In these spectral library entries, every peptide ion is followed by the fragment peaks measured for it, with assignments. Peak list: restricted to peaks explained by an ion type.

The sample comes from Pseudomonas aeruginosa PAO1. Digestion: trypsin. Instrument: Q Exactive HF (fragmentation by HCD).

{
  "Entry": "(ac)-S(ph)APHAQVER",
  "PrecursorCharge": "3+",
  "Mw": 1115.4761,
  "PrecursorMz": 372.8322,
  "mz": [110.071,112.087,158.092,175.119,183.076,253.058,281.054,286.151,304.163,340.172,370.195,403.229,409.715,418.721,434.214,531.289,602.325,739.382],
  "rel": [363,131,51,686,189,435,59,65,94,171,637,148,66,999,165,149,614,127],
  "assignment": ["H immonium","R-NH3 immonium","y1-NH3","y1","b2-H3PO4","a2","b2","y2-H2O","y2","prec-H3PO4³⁺","y6²⁺","y3","y7-H2O²⁺","y7²⁺","internal-PHAQ","y4","y5","y6"]
}
Certainty: confident, 99%